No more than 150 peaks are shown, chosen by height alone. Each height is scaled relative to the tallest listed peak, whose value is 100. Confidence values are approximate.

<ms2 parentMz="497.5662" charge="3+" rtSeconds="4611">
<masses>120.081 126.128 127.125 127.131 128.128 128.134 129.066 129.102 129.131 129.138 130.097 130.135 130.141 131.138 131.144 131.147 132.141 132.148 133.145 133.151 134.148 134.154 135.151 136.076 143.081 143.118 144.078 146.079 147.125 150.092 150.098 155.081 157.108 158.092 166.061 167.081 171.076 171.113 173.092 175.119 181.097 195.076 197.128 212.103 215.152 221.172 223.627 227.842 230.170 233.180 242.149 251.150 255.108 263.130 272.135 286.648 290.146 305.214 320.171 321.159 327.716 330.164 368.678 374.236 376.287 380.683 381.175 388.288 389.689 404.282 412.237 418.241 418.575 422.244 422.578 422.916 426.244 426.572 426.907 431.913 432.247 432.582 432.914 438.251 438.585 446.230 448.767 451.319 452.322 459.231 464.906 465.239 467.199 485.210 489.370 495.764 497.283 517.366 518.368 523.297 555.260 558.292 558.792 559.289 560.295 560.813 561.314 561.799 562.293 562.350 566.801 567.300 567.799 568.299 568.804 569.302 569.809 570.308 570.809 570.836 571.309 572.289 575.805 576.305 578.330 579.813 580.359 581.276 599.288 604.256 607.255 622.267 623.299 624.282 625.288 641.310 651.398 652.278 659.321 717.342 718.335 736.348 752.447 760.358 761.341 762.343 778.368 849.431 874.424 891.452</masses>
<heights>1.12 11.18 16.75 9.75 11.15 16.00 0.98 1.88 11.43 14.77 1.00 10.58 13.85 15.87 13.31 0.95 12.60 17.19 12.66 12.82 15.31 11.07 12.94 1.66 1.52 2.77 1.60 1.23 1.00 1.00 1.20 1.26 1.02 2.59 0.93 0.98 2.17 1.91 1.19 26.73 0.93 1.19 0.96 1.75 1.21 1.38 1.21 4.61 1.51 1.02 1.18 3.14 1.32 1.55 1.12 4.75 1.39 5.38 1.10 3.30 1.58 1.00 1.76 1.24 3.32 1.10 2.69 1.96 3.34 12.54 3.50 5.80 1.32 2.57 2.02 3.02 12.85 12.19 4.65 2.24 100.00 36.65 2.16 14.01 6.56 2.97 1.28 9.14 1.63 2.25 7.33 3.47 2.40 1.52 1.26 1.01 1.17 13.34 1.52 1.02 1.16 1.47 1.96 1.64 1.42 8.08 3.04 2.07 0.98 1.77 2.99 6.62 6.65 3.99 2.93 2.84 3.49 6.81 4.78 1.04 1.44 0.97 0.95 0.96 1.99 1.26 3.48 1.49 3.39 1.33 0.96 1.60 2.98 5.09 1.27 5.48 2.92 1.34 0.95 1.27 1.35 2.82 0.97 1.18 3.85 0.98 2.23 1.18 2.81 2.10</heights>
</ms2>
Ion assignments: y(1)+ 175.119, y(2)+ 290.146, y(3)++ 223.627, b(1)+ 404.282, b(2)+ 517.366, b(3)++ 327.716, y(1)-H2O+ 157.108, y(1)-NH3+ 158.092, y(2)-H2O+ 272.135, y(5)-H3PO4+ 572.289, y(5)-H3PO4++ 286.648, a(1)+ 376.287, a(2)+ 489.370, parent-H3PO4+++ 464.906, tag ion 305.214, tag reporter 126.128, tag reporter 127.125, tag reporter 127.131, tag reporter 128.128, tag reporter 128.134, tag reporter 129.131, tag reporter 129.138, tag reporter 130.135, tag reporter 130.141, tag reporter 131.138, tag reporter 131.144, tag reporter 131.147, tag reporter 132.141, tag reporter 132.148, tag reporter 133.145, tag reporter 133.151, tag reporter 134.148, tag reporter 134.154, tag reporter 135.151, parent-H3PO4+++ isotope 465.239, b(2)+ isotope 518.368
Rank 1: [TMTpro]-VLHS[Phospho]GS[Phospho]RDR, near certain, 99%
Chemical formula: C49[13C]7H98N18[15N]2O23P2; Theoretical neutral mass: 1489.6764 Da; Intensity explained: 44%; Cleavages seen: 6 of 8; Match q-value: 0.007; Protein match: Zinc finger CCCH domain-containing protein 13 (ZC3H13, Q5T200); Protein positions: 1227-1235; Organism: Homo sapiens; Neutral mass: 1489.677 Da; Residues whose order the peaks leave open: S4-S6

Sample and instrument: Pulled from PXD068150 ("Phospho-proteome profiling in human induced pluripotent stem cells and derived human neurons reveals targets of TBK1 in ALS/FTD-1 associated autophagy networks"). The sample is from Homo sapiens. Conditions of this sample: method: TMTpro 18-plex, Orbitrap HCD MS2. Proteolytic enzyme: trypsin. Dissociation method: HCD.